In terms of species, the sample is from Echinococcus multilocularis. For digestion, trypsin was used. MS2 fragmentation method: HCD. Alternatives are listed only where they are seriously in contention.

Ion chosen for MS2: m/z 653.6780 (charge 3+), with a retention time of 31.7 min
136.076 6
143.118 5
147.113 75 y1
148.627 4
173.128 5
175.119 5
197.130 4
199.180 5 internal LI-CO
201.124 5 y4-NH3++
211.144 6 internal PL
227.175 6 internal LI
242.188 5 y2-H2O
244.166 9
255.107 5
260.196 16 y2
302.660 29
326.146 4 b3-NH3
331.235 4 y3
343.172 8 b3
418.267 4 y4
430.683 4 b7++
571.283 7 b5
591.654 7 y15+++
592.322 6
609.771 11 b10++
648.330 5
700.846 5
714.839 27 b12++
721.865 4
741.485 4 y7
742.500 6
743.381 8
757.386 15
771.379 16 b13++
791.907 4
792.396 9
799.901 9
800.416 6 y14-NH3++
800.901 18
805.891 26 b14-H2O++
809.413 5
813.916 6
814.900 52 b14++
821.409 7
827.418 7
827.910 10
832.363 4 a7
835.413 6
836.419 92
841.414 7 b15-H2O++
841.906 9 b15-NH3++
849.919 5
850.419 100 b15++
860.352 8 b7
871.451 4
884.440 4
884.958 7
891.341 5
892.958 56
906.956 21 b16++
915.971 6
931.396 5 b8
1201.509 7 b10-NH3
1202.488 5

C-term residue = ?
The residue is lysine (K).

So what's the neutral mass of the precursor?
1958.012 Da, where the mass equals 3 times (m/z − 1.00728).

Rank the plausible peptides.
AN[Deamidated]RVEC[Carbamidomethyl]EAMRPLISAIK
Certainty: 95%